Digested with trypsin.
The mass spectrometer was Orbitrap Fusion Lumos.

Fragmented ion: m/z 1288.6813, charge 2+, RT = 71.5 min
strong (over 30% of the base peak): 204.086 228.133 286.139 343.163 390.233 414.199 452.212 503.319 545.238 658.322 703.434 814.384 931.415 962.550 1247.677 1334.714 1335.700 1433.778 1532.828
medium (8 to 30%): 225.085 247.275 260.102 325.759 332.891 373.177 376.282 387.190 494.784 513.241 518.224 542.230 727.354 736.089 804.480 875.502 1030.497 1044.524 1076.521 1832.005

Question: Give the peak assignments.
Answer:
mz,ion
228.133,internal VQ
286.139,b3
343.163,internal DVQ
387.190,internal ISGE
390.233,y4
414.199,b4
503.319,y5
545.238,b5
658.322,b6
703.434,y7
804.480,y8
931.415,b9
962.550,y10
1247.677,y13
1334.714,y14
1433.778,y15
1832.005,y19

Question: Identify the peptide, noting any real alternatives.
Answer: ADVQMISGELVVSGLDSATSLITAAK
Match confidence: 99%

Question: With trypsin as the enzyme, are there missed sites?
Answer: Missed cleavages: none.

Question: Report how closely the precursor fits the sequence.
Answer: Against the calculated m/z of 1288.6780, the error is +2.5 ppm.